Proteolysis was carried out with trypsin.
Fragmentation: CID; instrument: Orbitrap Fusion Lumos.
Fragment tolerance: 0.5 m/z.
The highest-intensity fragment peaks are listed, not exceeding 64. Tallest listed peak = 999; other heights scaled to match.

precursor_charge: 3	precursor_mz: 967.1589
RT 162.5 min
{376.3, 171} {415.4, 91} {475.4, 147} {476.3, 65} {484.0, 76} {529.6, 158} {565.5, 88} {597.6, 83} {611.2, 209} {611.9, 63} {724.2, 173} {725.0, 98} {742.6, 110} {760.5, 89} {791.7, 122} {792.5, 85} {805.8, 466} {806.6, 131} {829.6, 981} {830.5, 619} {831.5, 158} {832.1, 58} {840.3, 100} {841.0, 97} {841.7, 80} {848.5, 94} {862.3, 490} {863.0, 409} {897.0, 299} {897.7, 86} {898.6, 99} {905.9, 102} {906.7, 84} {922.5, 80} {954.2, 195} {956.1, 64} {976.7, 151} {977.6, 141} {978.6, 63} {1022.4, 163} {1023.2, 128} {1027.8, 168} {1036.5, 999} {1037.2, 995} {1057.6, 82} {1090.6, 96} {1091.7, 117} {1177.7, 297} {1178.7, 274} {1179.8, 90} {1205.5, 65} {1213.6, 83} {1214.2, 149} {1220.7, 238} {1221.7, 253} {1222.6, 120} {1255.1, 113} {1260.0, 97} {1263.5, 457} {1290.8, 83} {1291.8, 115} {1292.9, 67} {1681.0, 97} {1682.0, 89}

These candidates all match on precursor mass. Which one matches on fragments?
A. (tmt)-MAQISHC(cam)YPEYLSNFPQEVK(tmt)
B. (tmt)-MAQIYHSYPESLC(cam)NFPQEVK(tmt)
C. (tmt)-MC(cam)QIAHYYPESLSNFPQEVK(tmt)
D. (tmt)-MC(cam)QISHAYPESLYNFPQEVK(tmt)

It's A: (tmt)-MAQISHC(cam)YPEYLSNFPQEVK(tmt).

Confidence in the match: 0.99
Peak labels:
376.3	y1
415.4	y5++
475.4	y2
476.3	y2 isotope
529.6	b7++
611.2	b8++
724.2	b10++
760.5	b5
805.8	b11++
829.6	y5
830.5	y5 isotope
862.3	b12++
897.7	b6
976.7	y6
1036.5	b15++
1057.6	b7
1090.6	y7
1177.7	y8
1178.7	y8 isotope
1220.7	b8
1290.8	y9